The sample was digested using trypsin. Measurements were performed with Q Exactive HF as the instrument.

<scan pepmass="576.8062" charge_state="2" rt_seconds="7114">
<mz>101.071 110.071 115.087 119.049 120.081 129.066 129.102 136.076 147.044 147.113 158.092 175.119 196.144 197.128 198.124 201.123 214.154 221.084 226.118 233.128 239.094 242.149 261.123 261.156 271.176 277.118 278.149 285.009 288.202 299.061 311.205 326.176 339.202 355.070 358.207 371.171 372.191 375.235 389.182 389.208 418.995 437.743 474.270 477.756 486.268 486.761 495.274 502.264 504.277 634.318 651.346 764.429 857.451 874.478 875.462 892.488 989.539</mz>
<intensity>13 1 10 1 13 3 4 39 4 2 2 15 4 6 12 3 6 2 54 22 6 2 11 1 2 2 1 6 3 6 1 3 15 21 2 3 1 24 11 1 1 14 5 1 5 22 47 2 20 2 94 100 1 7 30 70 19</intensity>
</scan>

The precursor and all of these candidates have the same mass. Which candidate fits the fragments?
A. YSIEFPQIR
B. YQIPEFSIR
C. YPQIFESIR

Option C.

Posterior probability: 0.99
Peaks accounted for:
175.119 y1
288.202 y2
375.235 y3
504.277 y4
651.346 y5
326.176 y5^2+
764.429 y6
892.488 y7
989.539 y8
495.274 y8^2+
261.123 b2
389.182 b3
502.264 b4
158.092 y1-NH3
271.176 y2-NH3
358.207 y3-NH3
486.268 y4-H2O
634.318 y5-NH3
874.478 y7-H2O
875.462 y7-NH3
437.743 y7-H2O^2+
486.761 y8-NH3^2+
371.171 b3-H2O
233.128 a2
474.270 a4
198.124 int(PQ-CO)
201.123 int(SI)
214.154 int(QI-CO)
226.118 int(PQ)
242.149 int(QI)
277.118 int(FE)
339.202 int(PQI)
101.071 Imm-Q
120.081 Imm-F
136.076 Imm-Y